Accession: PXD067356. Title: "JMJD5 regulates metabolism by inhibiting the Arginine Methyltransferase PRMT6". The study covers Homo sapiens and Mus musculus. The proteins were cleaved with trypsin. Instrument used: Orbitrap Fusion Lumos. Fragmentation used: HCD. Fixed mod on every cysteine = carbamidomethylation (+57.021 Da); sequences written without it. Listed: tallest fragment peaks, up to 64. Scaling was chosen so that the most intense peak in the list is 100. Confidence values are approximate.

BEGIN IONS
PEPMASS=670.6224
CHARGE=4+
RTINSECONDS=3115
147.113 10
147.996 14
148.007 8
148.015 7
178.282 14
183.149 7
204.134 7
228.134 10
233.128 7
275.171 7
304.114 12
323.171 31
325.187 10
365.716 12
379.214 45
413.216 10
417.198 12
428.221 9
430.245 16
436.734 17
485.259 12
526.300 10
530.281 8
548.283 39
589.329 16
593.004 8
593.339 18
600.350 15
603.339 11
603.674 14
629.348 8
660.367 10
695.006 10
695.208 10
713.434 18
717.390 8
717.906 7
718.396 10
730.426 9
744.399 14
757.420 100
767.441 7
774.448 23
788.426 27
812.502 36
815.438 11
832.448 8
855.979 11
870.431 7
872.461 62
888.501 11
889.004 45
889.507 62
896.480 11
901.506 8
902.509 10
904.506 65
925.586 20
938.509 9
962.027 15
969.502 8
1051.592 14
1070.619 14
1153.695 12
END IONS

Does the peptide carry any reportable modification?
Modifications to report: none.

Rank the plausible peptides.
DYRIPLNPYLNLHSLLPASNLAGK - 0.99

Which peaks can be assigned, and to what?
757.42 = y8, 904.51 = y17 2+, 872.46 = b7, 379.21 = y8 2+, 548.28 = b4, 323.17 = b5 2+, 774.45 = y15 2+, 436.73 = b7 2+, 589.33 = y6, 962.03 = b16 2+, 603.67 = y17 3+ 13C, 1070.62 = y11, 485.26 = b8 2+, 603.34 = y17 3+, 896.48 = b15-H2O 2+, 855.98 = y16 2+, 228.13 = LN internal, 660.37 = y7, 325.19 = PLN internal, 147.11 = y1, 428.22 = b7-NH3 2+, 717.91 = y14 2+, 275.17 = y3, 204.13 = y2
Probably co-isolated: TSDLIVLGLPWK [z=2] - 304.11 = b3, 417.20 = b4, 430.25 = y3, 530.28 = b5, 600.35 = y5, 629.35 = b6, 713.43 = y6, 812.50 = y7, 925.59 = y8, 1153.70 = y10